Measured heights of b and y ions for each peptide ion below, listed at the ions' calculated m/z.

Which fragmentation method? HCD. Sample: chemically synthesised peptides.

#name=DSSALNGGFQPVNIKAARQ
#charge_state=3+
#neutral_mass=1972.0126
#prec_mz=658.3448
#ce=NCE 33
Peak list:
mz:147.076 ab:42 (y_1)
mz:203.066 ab:26 (b_2)
mz:287.177 ab:2 (y_5 2+)
mz:290.098 ab:19 (b_3)
mz:303.178 ab:8 (y_2)
mz:343.719 ab:1 (y_6 2+)
mz:361.135 ab:40 (b_4)
mz:374.215 ab:16 (y_3)
mz:400.741 ab:10 (y_7 2+)
mz:445.252 ab:34 (y_4)
mz:450.275 ab:5 (y_8 2+)
mz:474.219 ab:10 (b_5)
mz:498.801 ab:72 (y_9 2+)
mz:562.830 ab:9 (y_10 2+)
mz:573.347 ab:31 (y_5)
mz:636.365 ab:8 (y_11 2+)
mz:664.875 ab:11 (y_12 2+)
mz:686.431 ab:12 (y_6)
mz:693.386 ab:37 (y_13 2+)
mz:750.408 ab:26 (y_14 2+)
mz:800.474 ab:24 (y_7)
mz:806.950 ab:8 (y_15 2+)
mz:842.468 ab:3 (y_16 2+)
mz:899.542 ab:7 (y_8)
mz:913.979 ab:2 (b_18 2+)
mz:996.595 ab:100 (y_9)
mz:1124.653 ab:8 (y_10)
END

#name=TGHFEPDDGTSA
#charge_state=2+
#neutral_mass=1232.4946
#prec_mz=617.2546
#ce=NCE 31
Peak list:
mz:159.076 ab:12 (b_2)
mz:177.087 ab:88 (y_2)
mz:278.135 ab:6 (y_3)
mz:296.135 ab:40 (b_3)
mz:335.156 ab:2 (y_4)
mz:392.667 ab:6 (b_7 2+)
mz:443.204 ab:25 (b_4)
mz:450.183 ab:17 (y_5)
mz:478.691 ab:14 (b_9 2+)
mz:529.215 ab:11 (b_10 2+)
mz:572.246 ab:100 (b_5)
mz:572.731 ab:2 (b_11 2+)
mz:662.263 ab:14 (y_7)
mz:784.326 ab:20 (b_7)
mz:791.305 ab:2 (y_8)
mz:899.353 ab:23 (b_8)
mz:938.374 ab:7 (y_9)
mz:956.374 ab:47 (b_9)
mz:1057.422 ab:23 (b_10)
END

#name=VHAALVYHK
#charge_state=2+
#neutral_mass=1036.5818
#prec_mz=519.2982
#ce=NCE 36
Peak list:
mz:147.113 ab:17 (y_1)
mz:237.135 ab:100 (b_2)
mz:284.172 ab:46 (y_2)
mz:308.172 ab:23 (b_3)
mz:379.209 ab:10 (b_4)
mz:447.235 ab:29 (y_3)
mz:469.764 ab:33 (y_8 2+)
mz:492.293 ab:22 (b_5)
mz:546.303 ab:11 (y_4)
mz:591.361 ab:13 (b_6)
mz:659.388 ab:4 (y_5)
mz:730.425 ab:19 (y_6)
mz:754.425 ab:4 (b_7)
mz:801.462 ab:55 (y_7)
END

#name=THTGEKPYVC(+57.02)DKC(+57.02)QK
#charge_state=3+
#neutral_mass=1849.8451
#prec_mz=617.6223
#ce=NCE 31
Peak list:
mz:147.113 ab:6 (y_1)
mz:239.114 ab:80 (b_2)
mz:275.171 ab:3 (y_2)
mz:340.162 ab:10 (b_3)
mz:419.681 ab:4 (y_6 2+)
mz:435.202 ab:7 (y_3)
mz:457.722 ab:4 (b_8 2+)
mz:469.215 ab:4 (y_7 2+)
mz:507.256 ab:4 (b_9 2+)
mz:526.226 ab:4 (b_5)
mz:563.297 ab:11 (y_4)
mz:587.271 ab:5 (b_10 2+)
mz:599.273 ab:16 (y_9 2+)
mz:644.785 ab:4 (b_11 2+)
mz:654.321 ab:6 (b_6)
mz:663.321 ab:9 (y_10 2+)
mz:678.324 ab:7 (y_5)
mz:727.842 ab:1 (y_11 2+)
mz:756.353 ab:29 (y_12 2+)
mz:788.848 ab:5 (b_13 2+)
mz:806.877 ab:100 (y_13 2+)
mz:838.355 ab:22 (y_6)
mz:852.877 ab:4 (b_14 2+)
mz:937.423 ab:10 (y_7)
mz:1013.505 ab:2 (b_9)
mz:1100.486 ab:3 (y_8)
mz:1197.539 ab:26 (y_9)
END